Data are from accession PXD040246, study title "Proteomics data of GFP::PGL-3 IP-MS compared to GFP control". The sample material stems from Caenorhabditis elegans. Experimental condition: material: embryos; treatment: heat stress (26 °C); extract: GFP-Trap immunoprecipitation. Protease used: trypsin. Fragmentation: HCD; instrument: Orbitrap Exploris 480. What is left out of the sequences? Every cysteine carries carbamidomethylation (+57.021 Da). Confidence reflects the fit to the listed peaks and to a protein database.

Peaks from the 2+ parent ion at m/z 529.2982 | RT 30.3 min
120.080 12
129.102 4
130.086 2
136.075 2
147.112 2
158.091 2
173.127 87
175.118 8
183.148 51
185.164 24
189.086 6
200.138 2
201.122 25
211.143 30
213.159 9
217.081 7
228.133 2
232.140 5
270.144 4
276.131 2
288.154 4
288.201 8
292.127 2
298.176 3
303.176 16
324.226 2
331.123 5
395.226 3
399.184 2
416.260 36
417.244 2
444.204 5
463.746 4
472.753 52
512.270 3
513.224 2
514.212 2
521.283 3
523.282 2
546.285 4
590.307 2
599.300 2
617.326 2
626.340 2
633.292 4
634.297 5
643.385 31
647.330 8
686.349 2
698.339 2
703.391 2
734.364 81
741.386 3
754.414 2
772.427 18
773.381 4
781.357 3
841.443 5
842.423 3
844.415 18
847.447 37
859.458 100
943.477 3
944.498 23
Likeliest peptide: IPISTEEIR (prob. 99%)
Mods: none; Elemental formula: C46H80N12O16; Precursor mass error: +0.3 ppm; Explained intensity: 39%; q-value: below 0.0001; Observed mass: 1056.582 Da
Peak identities: 175.118 -> y1, 288.201 -> y2, 417.244 -> y3, 546.285 -> y4, 647.330 -> y5, 734.364 -> y6, 847.447 -> y7, 944.498 -> y8, 472.753 -> y8++, 211.143 -> b2, 324.226 -> b3, 158.091 -> y1-NH3, 463.746 -> y8-H2O++, 183.148 -> a2, 298.176 -> int PIS